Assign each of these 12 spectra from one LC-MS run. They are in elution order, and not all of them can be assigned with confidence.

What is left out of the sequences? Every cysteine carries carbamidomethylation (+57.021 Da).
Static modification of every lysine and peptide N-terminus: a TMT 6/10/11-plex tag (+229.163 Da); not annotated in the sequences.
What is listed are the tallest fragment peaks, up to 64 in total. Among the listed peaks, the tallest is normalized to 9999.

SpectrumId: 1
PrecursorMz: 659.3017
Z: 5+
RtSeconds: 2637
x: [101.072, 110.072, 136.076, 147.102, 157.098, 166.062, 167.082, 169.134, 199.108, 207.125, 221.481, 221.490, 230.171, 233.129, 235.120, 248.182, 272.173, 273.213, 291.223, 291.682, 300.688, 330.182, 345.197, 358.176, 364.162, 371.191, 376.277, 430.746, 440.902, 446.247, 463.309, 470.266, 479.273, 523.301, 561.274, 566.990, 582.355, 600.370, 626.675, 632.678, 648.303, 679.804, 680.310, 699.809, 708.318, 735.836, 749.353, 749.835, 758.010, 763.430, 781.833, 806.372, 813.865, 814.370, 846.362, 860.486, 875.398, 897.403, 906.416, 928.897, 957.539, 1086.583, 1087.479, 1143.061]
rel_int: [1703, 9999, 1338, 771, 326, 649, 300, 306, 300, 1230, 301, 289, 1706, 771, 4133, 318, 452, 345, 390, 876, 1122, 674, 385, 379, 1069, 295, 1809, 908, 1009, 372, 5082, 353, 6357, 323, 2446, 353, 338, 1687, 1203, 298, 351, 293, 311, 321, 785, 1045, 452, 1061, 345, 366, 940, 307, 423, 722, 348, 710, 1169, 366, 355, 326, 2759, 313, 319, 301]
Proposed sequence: DTDSTGS[Phospho]PDRDGM[Oxidation]QPSPHEPPYHSK (secure)
Peak identities: y1 = 376.277, y2 = 463.309, y3 = 600.370, y3(2+) = 300.688, y4 = 763.430, y5 = 860.486, y5(2+) = 430.746, y6 = 957.539, y6(2+) = 479.273, y7 = 1086.583, y9(3+) = 440.902, b1 = 345.197, b2 = 446.247, b3 = 561.274, b4 = 648.303, b5 = 749.353, b6 = 806.372, y3-H2O = 582.355, y3-H2O(2+) = 291.682, y6-H2O(2+) = 470.266, b7-H3PO4 = 875.398, b9-H3PO4 = 1087.479, b11-H3PO4(2+) = 679.804, b12-H3PO4(2+) = 708.318, b13-H3PO4(2+) = 781.833, int(PH-CO) = 207.125, int(PH) = 235.120, int(PPY) = 358.176, int(PHE) = 364.162, Q immonium = 101.072, H immonium = 110.072, Y immonium = 136.076, intact tag = 230.171, b11-H3PO4(2+)+i = 680.310

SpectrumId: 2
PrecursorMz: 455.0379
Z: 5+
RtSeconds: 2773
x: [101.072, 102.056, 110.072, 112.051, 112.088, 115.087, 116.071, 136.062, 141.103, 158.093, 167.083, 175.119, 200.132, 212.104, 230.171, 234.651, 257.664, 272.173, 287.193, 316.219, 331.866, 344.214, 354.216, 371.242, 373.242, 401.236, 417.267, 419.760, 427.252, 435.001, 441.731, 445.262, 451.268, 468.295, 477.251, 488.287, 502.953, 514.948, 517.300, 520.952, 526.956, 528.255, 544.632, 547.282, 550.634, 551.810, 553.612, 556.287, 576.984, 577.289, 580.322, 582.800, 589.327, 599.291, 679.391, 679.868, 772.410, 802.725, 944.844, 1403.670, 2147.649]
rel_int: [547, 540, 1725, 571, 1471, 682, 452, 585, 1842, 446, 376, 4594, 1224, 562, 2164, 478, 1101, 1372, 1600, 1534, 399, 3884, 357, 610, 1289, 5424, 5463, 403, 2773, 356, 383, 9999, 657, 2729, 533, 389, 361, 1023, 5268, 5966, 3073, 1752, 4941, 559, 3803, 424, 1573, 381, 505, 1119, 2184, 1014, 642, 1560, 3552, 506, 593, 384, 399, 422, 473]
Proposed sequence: GGTPAGSTRGS[Phospho]PTRPNPPVR (probable)
Peak identities: y1 = 175.119, y3 = 371.242, y4 = 468.295, y4(2+) = 234.651, y6 = 679.391, y9(2+) = 517.300, y15(3+) = 553.612, y16(3+) = 577.289, b1 = 287.193, b2 = 344.214, b3 = 445.262, y1-NH3 = 158.093, y3-NH3 = 354.216, y4-NH3 = 451.268, y10-H3PO4(2+) = 551.810, y11-H3PO4(2+) = 580.322, b3-H2O = 427.252, a2 = 316.219, a3 = 417.267, int(PN) = 212.104, R-NH3 immonium = 112.088, intact tag = 230.171

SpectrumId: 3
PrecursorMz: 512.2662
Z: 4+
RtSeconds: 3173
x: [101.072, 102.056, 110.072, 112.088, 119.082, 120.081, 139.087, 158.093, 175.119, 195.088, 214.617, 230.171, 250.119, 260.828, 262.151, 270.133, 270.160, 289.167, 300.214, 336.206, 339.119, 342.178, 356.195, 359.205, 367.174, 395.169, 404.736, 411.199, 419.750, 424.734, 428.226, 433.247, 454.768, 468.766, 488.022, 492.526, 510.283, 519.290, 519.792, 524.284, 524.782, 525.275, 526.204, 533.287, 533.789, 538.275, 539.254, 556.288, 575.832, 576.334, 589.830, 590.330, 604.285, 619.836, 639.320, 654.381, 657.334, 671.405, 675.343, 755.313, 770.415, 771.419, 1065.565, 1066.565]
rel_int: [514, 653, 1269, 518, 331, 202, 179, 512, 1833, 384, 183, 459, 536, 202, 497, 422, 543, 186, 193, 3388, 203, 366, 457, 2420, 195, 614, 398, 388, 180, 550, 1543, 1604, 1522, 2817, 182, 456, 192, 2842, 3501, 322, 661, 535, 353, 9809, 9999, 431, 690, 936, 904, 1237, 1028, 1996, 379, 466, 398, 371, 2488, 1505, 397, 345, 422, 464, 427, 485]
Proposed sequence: ARVDHGAEIITQS[Phospho]PSR (secure)
Peak identities: y1 = 175.119, y2 = 262.151, y3 = 359.205, y4 = 526.204, y6 = 755.313, b4 = 671.405, b4(2+) = 336.206, b5(2+) = 404.736, b5(3+) = 270.160, b6(2+) = 433.247, b6(3+) = 289.167, b7(2+) = 468.766, b8 = 1065.565, b8(2+) = 533.287, b9(2+) = 589.830, y1-NH3 = 158.093, y3-NH3 = 342.178, y4-H3PO4 = 428.226, y4-H3PO4(2+) = 214.617, y5-H3PO4 = 556.288, y6-H3PO4 = 657.334, y7-H3PO4 = 770.415, b4-NH3 = 654.381, b6-NH3(2+) = 424.734, b8-H2O(2+) = 524.284, int(HG) = 195.088, int(HGAE) = 395.169, Q immonium = 101.072, E immonium = 102.056, H immonium = 110.072, R-NH3 immonium = 112.088, intact tag = 230.171, b8(2+)+i = 533.789, b8+i = 1066.565

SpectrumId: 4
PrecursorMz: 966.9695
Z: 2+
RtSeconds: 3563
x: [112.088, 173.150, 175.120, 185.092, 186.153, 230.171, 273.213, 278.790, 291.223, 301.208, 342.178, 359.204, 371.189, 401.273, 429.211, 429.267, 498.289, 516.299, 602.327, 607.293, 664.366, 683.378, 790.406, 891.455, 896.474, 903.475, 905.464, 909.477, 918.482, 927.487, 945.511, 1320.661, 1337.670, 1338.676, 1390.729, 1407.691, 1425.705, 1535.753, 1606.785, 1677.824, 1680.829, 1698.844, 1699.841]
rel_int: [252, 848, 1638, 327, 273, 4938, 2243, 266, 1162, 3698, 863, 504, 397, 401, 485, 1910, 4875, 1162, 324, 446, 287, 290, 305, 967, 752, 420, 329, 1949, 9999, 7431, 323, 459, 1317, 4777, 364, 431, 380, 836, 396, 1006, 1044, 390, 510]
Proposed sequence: AQS[Phospho]PSYVTSTGVSPSR (secure)
Peak identities: y1 = 175.120, y3 = 359.204, y6 = 602.327, y8 = 790.406, y9 = 891.455, y13 = 1337.670, b1 = 301.208, b2 = 429.267, y3-NH3 = 342.178, y4-NH3 = 429.211, b3-H3PO4 = 498.289, a1 = 273.213, a2 = 401.273, R-NH3 immonium = 112.088, intact tag = 230.171

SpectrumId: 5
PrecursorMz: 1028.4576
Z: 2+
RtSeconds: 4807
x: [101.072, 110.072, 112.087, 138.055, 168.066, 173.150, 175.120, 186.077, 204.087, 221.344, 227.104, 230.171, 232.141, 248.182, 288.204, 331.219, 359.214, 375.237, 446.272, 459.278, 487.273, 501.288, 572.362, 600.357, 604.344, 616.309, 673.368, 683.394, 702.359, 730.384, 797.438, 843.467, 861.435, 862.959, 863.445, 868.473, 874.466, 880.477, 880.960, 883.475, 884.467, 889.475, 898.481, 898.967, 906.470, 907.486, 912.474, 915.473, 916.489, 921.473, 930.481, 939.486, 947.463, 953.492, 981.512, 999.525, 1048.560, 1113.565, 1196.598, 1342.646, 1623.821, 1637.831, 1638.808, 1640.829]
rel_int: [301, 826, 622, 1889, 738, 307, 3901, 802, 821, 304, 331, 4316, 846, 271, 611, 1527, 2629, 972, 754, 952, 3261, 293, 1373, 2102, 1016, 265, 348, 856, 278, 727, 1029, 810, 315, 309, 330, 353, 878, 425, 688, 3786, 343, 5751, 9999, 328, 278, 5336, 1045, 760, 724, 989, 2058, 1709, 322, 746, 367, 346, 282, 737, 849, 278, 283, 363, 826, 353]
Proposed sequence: EQLM[Oxidation]NS[Phospho]SLGS[Phospho]GTASLR (uncertain); else EQLM[Oxidation]NSS[Phospho]LGS[Phospho]GTASLR (uncertain)
The peaks do not settle the modification site.
Peak identities (best match): y1 = 175.120, y2 = 288.204, y3 = 375.237, y4 = 446.272, y6 = 604.344, b1 = 359.214, b2 = 487.273, b3 = 600.357, b5 = 861.435, y7-H3PO4 = 673.368, y8-H3PO4 = 730.384, y9-H3PO4 = 843.467, b4-CH4SO = 683.394, b5-CH4SO = 797.438, a1 = 331.219, a2 = 459.278, a3 = 572.362, Q immonium = 101.072, R-NH3 immonium = 112.087, intact tag = 230.171

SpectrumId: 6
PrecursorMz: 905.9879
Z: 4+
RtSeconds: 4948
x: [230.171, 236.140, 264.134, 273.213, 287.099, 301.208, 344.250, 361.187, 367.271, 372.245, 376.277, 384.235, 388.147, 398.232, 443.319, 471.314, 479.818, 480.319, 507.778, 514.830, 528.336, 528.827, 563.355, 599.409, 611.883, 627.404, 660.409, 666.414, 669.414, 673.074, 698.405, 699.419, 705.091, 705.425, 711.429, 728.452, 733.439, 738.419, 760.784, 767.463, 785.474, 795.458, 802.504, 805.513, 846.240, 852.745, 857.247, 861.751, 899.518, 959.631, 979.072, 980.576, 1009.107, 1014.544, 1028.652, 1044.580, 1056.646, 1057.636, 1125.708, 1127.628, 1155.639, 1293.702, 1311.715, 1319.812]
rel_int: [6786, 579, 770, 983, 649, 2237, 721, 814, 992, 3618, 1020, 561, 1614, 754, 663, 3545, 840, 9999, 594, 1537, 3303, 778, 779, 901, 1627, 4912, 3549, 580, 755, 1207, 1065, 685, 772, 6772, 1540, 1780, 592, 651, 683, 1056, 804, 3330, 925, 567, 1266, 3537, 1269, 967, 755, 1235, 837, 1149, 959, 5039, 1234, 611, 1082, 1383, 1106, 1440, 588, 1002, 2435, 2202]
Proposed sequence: AAVGVTGNDITT[Phospho]PPNKEPPPS[Phospho]PEKK (probable); else AAVGVTGNDIT[Phospho]TPPNKEPPPS[Phospho]PEKK (outside chance)
The peaks do not settle the modification site.
Peak identities (best match): y1 = 376.277, y2(2+) = 367.271, y4 = 959.631, y4(2+) = 480.319, b1 = 301.208, b2 = 372.245, b3 = 471.314, b4 = 528.336, b5 = 627.404, b6 = 728.452, b7 = 785.474, b8 = 899.518, b9 = 1014.544, b10 = 1127.628, y5-H3PO4 = 1028.652, y5-H3PO4(2+) = 514.830, y6-H3PO4 = 1125.708, y6-H3PO4(2+) = 563.355, y7-H3PO4(2+) = 611.883, y8-H3PO4 = 1319.812, y8-H3PO4(2+) = 660.409, y12-H3PO4(2+) = 1009.107, y13-H3PO4(2+) = 1057.636, b7-H2O = 767.463, b12-H3PO4 = 1311.715, a1 = 273.213, a2 = 344.250, a3 = 443.319, a5 = 599.409, int(GND) = 287.099, int(TGND) = 388.147, int(PPNK) = 666.414, int(PNKE) = 698.405, int(PPNKE) = 795.458, intact tag = 230.171

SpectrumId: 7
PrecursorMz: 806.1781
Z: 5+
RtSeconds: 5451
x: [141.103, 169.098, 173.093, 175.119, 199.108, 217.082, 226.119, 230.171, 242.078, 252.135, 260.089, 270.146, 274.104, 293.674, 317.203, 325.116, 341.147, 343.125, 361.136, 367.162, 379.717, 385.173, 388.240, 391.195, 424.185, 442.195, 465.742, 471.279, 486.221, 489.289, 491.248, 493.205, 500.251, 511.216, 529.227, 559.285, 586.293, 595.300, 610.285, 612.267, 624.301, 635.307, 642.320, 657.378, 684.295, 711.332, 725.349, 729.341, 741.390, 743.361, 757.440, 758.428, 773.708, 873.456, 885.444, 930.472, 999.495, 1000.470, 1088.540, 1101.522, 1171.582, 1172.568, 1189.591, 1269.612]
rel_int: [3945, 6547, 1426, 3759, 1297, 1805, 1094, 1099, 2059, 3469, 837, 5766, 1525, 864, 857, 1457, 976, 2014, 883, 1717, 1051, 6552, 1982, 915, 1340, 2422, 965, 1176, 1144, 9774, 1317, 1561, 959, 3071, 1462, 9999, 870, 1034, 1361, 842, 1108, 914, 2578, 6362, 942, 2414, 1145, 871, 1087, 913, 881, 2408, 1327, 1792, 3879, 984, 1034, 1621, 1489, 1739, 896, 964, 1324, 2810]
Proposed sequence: SATPATDGSATPATDGSVTPATDGSITPATDGSVT[Phospho]PATDR (probable)
Peak identities: y1 = 175.119, y3 = 391.195, y5 = 559.285, y13(2+) = 684.295, b1 = 317.203, b2 = 388.240, b3 = 489.289, b5 = 657.378, b6 = 758.428, b7 = 873.456, b8 = 930.472, b10 = 1088.540, b11 = 1189.591, y6-H3PO4 = 642.320, y7-H3PO4 = 741.390, y9-H3PO4 = 885.444, y10-H3PO4 = 1000.470, y11-H3PO4 = 1101.522, y12-H3PO4 = 1172.568, y13-H3PO4 = 1269.612, y13-H3PO4(2+) = 635.307, b3-H2O = 471.279, b9-H2O = 999.495, b11-H2O = 1171.582, int(PA-CO) = 141.103, int(PA) = 169.098, int(AT) = 173.093, int(TP) = 199.108, int(TD) = 217.082, int(DGS-H2O) = 242.078, int(ATP-H2O) = 252.135, int(DGS) = 260.089, int(ATP) = 270.146, int(TDG) = 274.104, int(TDGS) = 361.136, int(PATD) = 385.173, int(PATDG) = 442.195, int(PATDGS) = 529.227, intact tag = 230.171

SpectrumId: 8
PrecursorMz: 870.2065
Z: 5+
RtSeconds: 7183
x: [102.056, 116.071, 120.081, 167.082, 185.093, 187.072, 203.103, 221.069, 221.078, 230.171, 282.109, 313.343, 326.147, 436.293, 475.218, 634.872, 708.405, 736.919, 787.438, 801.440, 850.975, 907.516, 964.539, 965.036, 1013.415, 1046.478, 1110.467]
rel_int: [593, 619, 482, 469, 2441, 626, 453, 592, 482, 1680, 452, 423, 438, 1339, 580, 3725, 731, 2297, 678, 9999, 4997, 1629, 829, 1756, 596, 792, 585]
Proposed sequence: VGGAKPAGGDFGEVLNSTANATSTM[Oxidation]TTEPPPEQM[Oxidation]TES[Phospho]P (outside chance); else VGGAKPAGGDFGEVLNSTANATSTM[Oxidation]TTEPPPEQM[Oxidation]T[Phospho]ESP (outside chance); else VGGAKPAGGDFGEVLNSTANATS[Phospho]TM[Oxidation]TTEPPPEQM[Oxidation]TESP (outside chance); else VGGAKPAGGDFGEVLNS[Phospho]TANATSTM[Oxidation]TTEPPPEQM[Oxidation]TESP (outside chance)
The peaks do not settle the modification site.
Peak identities (best match): y1 = 116.071, b5(2+) = 436.293, b10(2+) = 634.872, b11(2+) = 708.405, b12(2+) = 736.919, b13(2+) = 801.440, b14(2+) = 850.975, b15(2+) = 907.516, b16(2+) = 964.539, y2-H3PO4 = 185.093, int(GE) = 187.072, int(TT) = 203.103, E immonium = 102.056, F immonium = 120.081, intact tag = 230.171, b16(2+)+i = 965.036

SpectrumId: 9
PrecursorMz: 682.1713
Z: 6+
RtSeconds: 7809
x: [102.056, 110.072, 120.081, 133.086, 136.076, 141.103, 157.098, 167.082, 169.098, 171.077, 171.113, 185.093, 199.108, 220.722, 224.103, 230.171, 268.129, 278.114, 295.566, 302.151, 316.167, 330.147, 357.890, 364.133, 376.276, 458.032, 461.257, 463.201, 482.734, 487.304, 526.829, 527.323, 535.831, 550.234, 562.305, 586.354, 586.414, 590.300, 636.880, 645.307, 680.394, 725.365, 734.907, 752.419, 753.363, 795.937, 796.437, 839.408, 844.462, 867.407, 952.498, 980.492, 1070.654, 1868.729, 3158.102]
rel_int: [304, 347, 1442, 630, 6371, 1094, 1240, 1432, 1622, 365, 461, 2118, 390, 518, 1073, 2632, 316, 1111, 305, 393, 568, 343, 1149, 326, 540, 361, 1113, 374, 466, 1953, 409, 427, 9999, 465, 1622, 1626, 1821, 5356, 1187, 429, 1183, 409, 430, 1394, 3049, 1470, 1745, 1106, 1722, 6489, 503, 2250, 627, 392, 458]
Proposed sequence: SGSEYNLPAFM[Oxidation]SLYS[Phospho]PTETPSGSSTTPSSGRPLK (uncertain); else SGSEYNLPAFM[Oxidation]SLYSPTET[Phospho]PSGSSTTPSSGRPLK (outside chance); else SGSEYNLPAFM[Oxidation]S[Phospho]LYSPTETPSGSSTTPSSGRPLK (outside chance); else SGSEYNLPAFM[Oxidation]SLY[Phospho]SPTETPSGSSTTPSSGRPLK (outside chance)
The peaks do not settle the modification site.
Peak identities (best match): y1 = 376.276, y3 = 586.414, y7(2+) = 487.304, y8 = 1070.654, y8(2+) = 535.831, y9(2+) = 586.354, y10(2+) = 636.880, y11(2+) = 680.394, y13(2+) = 752.419, y14(2+) = 795.937, y15(2+) = 844.462, b3 = 461.257, b4 = 590.300, b5 = 753.363, b6 = 867.407, b7 = 980.492, y8-H2O(2+) = 526.829, y8-NH3(2+) = 527.323, a4 = 562.305, a5 = 725.365, a6 = 839.408, a7 = 952.498, int(PA-CO) = 141.103, int(PS-CO) = 157.098, int(PS-H2O) = 167.082, int(PA) = 169.098, int(PT-CO) = 171.113, int(PS) = 185.093, int(PT) = 199.108, int(YN) = 278.114, int(PAF) = 316.167, int(PAFM[Oxidation]) = 463.201, int(PAFM[Oxidation]S) = 550.234, E immonium = 102.056, F immonium = 120.081, Y immonium = 136.076, intact tag = 230.171, y14(2+)+i = 796.437

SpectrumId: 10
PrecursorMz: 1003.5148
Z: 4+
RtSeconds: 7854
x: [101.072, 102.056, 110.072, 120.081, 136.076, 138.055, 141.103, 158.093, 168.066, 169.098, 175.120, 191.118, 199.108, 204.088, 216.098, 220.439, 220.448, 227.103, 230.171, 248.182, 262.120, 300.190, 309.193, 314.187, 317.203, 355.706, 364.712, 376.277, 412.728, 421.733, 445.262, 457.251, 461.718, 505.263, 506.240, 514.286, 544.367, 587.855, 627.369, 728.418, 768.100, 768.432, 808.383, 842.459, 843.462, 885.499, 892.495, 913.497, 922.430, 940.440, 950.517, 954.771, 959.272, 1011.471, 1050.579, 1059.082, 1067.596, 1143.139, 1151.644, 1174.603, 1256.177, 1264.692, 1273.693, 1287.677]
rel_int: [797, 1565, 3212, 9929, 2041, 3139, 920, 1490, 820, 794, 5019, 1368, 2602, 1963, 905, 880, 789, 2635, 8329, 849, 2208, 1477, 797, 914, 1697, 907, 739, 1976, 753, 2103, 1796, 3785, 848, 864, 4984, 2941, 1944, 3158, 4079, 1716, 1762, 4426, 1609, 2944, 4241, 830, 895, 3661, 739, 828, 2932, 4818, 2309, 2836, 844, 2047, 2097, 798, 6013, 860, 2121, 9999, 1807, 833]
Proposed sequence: SQS[Phospho]LTNAFNLPEPAPPRPSLS[Phospho]QDEVKAETIR (uncertain); else SQS[Phospho]LTNAFNLPEPAPPRPS[Phospho]LSQDEVKAETIR (outside chance)
The peaks do not settle the modification site.
Peak identities (best match): y1 = 175.120, y8(2+) = 587.855, b1 = 317.203, b2 = 445.262, b6 = 940.440, b7 = 1011.471, y1-NH3 = 158.093, y14-H3PO4(2+) = 892.495, y17-H3PO4(2+) = 1067.596, y19-H3PO4(2+) = 1151.644, y21-H3PO4(2+) = 1264.692, b3-H3PO4 = 514.286, b4-H3PO4 = 627.369, b5-H3PO4 = 728.418, b5-H2O = 808.383, b6-H3PO4 = 842.459, b6-H2O = 922.430, b7-H3PO4 = 913.497, b9-H3PO4 = 1174.603, int(PA-CO) = 141.103, int(PA) = 169.098, int(PE-CO) = 199.108, int(TN) = 216.098, int(PE) = 227.103, int(FN) = 262.120, Q immonium = 101.072, E immonium = 102.056, F immonium = 120.081, intact tag = 230.171

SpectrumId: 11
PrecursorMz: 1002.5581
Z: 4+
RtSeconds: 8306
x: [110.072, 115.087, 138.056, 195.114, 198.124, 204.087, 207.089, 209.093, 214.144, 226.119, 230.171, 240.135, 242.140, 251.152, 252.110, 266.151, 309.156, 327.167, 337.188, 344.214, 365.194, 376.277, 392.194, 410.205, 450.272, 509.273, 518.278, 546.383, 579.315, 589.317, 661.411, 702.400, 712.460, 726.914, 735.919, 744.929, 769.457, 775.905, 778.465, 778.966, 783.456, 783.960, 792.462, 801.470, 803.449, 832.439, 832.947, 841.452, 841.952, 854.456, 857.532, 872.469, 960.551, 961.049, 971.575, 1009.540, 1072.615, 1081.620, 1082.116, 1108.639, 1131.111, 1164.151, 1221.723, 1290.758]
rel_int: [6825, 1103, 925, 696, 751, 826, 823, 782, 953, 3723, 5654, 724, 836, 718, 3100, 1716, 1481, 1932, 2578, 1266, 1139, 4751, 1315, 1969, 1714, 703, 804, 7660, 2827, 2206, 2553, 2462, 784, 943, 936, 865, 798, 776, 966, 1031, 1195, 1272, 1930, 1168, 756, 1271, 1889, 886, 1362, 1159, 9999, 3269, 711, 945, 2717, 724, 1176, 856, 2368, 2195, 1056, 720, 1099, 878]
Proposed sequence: NSSAITS[Phospho]PKGSLPPAALEPQTTVIHNPVDGIK (probable); else NSSAITSPKGS[Phospho]LPPAALEPQTTVIHNPVDGIK (outside chance)
The peaks do not settle the modification site.
Peak identities (best match): y1 = 376.277, y3 = 546.383, y4 = 661.411, y6 = 857.532, y7 = 971.575, y8 = 1108.639, y9 = 1221.723, b1 = 344.214, b3 = 518.278, b4 = 589.317, b5 = 702.400, b6 = 803.449, b12(2+) = 841.452, b16(2+) = 1009.540, b7-H3PO4 = 872.469, b11-H3PO4(2+) = 735.919, b11-H2O(2+) = 775.905, b12-H3PO4(2+) = 792.462, b12-NH3(2+) = 832.947, b16-H3PO4(2+) = 960.551, b18-H3PO4(2+) = 1081.620, int(PP) = 195.114, int(PQ-CO) = 198.124, int(PQ) = 226.119, int(PAA) = 240.135, int(IH) = 251.152, int(HN) = 252.110, int(PPA) = 266.151, int(PQT-H2O) = 309.156, int(PQT) = 327.167, int(PPAA) = 337.188, int(IHN) = 365.194, int(PPAAL) = 450.272, int(PPAALE) = 579.315, int(PKGSL) = 712.460, H immonium = 110.072, intact tag = 230.171, b12(2+)+i = 841.952, b16-H3PO4(2+)+i = 961.049

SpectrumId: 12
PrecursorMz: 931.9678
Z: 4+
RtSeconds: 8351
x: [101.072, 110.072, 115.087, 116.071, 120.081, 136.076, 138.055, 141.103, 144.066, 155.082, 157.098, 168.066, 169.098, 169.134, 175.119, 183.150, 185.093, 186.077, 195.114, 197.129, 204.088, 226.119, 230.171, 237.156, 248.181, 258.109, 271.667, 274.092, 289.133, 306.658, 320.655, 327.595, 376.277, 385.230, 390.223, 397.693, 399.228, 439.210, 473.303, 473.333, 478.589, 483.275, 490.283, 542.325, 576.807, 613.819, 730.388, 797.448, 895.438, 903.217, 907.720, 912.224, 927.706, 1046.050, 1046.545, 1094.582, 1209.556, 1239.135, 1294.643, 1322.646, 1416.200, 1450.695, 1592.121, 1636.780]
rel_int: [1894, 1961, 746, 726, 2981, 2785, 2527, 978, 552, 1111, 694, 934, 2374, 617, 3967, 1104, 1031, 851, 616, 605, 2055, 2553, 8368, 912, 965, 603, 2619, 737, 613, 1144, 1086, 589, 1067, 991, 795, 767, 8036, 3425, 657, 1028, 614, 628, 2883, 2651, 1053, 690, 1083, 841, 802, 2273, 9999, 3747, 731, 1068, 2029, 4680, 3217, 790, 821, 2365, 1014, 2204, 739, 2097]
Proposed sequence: SRS[Phospho]PGTPAGEGSGSPPKWQIGEQEFEALMR (probable)
Peak identities: y1 = 175.119, y4 = 490.283, y10 = 1209.556, y11 = 1322.646, y12 = 1450.695, y13 = 1636.780, y15(2+) = 1046.050, y16(2+) = 1094.582, b2 = 473.303, b2(2+) = 237.156, b3(2+) = 320.655, b5(2+) = 397.693, b6 = 895.438, y2-NH3 = 289.133, y21-NH3(2+) = 1294.643, b3-H3PO4 = 542.325, b3-H3PO4(2+) = 271.667, b6-H3PO4 = 797.448, b6-H3PO4(2+) = 399.228, b6-H2O(2+) = 439.210, b8-H3PO4(2+) = 483.275, parent-NH3(4+) = 927.706, int(PA-CO) = 141.103, int(PG) = 155.082, int(SP-CO) = 157.098, int(PA) = 169.098, int(SP) = 185.093, int(PP) = 195.114, int(PAG) = 226.119, int(EQ) = 258.109, Q immonium = 101.072, F immonium = 120.081, intact tag = 230.171, y15(2+)+i = 1046.545

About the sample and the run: Material from Mus musculus was analysed. Phosphoproteomics of mouse models of neurodegeneration (CK-p25, 5XFAD, Tau P301S) in hippocampus and cortex, compared with wild-type or control mice. TMT-multiplexed peptides were enriched for phosphotyrosine, MAPK/CDK substrate motifs or global phosphopeptides. Sample details: method: TMT labelled, phosphopeptide enrichment, LC-MS/MS. The proteins underwent trypsin digestion. The fragmentation method was HCD.